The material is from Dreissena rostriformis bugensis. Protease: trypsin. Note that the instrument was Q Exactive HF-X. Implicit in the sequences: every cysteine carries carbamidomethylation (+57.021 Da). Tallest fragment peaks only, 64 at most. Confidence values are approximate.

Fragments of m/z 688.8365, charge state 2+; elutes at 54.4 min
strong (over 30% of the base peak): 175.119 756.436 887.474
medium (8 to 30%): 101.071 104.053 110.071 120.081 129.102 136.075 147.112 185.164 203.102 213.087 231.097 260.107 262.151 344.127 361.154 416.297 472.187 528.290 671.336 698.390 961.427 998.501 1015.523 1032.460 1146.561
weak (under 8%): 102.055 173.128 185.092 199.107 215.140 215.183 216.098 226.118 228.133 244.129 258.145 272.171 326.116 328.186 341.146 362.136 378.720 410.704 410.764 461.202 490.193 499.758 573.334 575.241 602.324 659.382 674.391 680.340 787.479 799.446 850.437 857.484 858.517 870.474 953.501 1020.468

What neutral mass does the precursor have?
From (m/z − 1.00728) × 2 we get 1375.658 Da.

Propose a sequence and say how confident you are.
ETMQMPQDIKR
Posterior probability: 99%
Other candidates: n/a

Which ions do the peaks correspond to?
y1 at 175.119, y3 at 416.297, y5 at 659.382, y6 at 756.436, y6 2+ at 378.720, y7 at 887.474, y8 at 1015.523, y9 at 1146.561, b2 at 231.097, b3 at 362.136, b4 at 490.193, y8-NH3 at 998.501, y8-NH3 2+ at 499.758, b2-H2O at 213.087, b3-H2O at 344.127, b4-H2O at 472.187, a1 at 102.055, a2 at 203.102, PQ internal at 226.118, MQ internal at 260.107, PQD internal at 341.146, TMQ internal at 361.154, immonium Q at 101.071, immonium M at 104.053

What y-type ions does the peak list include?
y1, y3, y5, y6, y7, y8 and y9.

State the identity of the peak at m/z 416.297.
m/z 416.297 is y3: the last 3 residues (IKR), charge 1+.

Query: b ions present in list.
b2, b3 and b4.

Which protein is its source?
Laminin subunit gamma-1 (DPMN_151624, A0A9D4J6N7, Dreissena polymorpha), residues 1243 to 1253; number of other genes with the same peptide: 2.